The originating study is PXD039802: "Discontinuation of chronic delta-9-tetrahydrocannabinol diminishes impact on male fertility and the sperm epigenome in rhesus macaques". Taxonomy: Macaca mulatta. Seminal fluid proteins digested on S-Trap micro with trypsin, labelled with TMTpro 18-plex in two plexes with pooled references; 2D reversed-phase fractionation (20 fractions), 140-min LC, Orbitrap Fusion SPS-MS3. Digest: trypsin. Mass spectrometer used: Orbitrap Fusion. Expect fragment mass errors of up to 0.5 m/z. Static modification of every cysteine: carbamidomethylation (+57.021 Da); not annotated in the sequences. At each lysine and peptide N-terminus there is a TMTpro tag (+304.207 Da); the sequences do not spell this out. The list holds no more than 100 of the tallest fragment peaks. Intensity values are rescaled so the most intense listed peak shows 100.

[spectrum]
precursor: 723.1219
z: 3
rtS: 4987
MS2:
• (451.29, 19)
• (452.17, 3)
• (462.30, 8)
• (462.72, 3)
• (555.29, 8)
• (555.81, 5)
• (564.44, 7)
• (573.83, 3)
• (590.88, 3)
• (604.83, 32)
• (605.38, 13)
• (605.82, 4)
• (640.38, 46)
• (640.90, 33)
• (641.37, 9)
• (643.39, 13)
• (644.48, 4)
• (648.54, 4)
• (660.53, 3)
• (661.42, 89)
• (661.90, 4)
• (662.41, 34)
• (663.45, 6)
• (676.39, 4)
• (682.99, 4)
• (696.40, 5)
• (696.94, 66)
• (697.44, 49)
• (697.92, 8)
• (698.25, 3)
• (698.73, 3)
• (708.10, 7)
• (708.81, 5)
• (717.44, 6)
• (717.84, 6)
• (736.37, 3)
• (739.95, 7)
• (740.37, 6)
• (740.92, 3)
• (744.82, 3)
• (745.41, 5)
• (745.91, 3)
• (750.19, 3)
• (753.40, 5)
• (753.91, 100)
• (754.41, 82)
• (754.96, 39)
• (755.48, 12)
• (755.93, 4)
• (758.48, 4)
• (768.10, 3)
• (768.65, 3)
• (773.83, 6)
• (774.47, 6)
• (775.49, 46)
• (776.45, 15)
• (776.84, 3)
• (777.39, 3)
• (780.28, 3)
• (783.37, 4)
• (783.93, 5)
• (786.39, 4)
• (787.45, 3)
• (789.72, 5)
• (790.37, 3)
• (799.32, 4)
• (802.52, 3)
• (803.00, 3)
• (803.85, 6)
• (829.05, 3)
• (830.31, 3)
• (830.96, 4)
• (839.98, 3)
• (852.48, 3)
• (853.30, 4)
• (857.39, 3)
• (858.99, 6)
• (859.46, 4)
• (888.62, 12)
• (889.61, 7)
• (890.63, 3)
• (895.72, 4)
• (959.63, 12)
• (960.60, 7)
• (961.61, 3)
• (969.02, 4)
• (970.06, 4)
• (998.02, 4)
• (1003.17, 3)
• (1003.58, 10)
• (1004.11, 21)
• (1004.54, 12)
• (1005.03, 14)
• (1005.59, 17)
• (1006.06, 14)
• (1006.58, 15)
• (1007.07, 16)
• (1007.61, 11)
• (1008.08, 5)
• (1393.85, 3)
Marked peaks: 451.29 (y1+), 452.17 (y1+ isotope), 462.30 (b3++), 564.44 (y2+), 604.83 (b5++), 640.38 (b6++), 643.39 (y3-H2O+), 661.42 (y3+), 696.94 (b7++), 753.91 (b8++), 758.48 (y4-NH3+), 775.49 (y4+), 776.45 (y4+ isotope), 858.99 (b10++), 888.62 (y5+), 889.61 (y5+ isotope), 959.63 (y6+), 960.60 (y6+ isotope)
Possible sequences:
1) KGEWVALNPLK	0.99
Elemental formula: C83[13C]21H170N18[15N]6O24
Monoisotopic mass: 2166.3346 Da
Matched intensity: 43%
Observed mass: 2166.344 Da